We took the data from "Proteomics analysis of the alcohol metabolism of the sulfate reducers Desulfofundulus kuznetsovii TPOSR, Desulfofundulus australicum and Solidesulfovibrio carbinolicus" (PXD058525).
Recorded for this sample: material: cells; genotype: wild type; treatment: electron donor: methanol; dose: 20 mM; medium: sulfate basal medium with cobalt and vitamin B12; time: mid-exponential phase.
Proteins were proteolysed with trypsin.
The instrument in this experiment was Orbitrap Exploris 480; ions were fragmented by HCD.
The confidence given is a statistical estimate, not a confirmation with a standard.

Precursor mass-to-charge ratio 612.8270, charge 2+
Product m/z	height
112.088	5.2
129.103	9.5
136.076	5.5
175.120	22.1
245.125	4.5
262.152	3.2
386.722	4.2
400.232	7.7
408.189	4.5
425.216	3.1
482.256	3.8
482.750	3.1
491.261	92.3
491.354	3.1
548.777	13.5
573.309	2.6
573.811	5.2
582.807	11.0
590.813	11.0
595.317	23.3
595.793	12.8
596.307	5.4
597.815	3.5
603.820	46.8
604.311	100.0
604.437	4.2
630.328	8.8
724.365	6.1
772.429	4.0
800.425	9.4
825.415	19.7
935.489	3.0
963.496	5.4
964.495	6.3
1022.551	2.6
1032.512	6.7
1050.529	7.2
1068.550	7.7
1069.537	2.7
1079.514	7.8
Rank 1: KDRTEGIYSR
Estimated confidence: very strong, 99%
Other candidates: none close
Modifications: none | Elemental formula: C51H85N17O18 | Calculated monoisotopic mass: 1223.6258 Da | Precursor error: +11.1 ppm | Explained intensity: 82% | Cleavages seen: 8 of 9 | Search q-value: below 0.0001 | Order not shown by the fragments: G6-I7
Explained peaks: 112.09 imm R-NH3, 136.08 imm Y, 175.12 y1, 245.13 y2-NH3, 262.15 y2, 400.23 b3, 408.19 y3-NH3, 425.22 y3, 482.26 b8++, 482.75 y8-NH3++, 491.26 y8++, 548.78 y9++, 595.32 y5, 603.82 precursor-H2O++, 604.31 precursor-NH3++, 630.33 b5, 724.37 y6, 800.43 b7, 825.42 y7, 963.50 b8, 964.50 y8-NH3, 1032.51 b9-H2O, 1050.53 b9, 1079.51 y9-NH3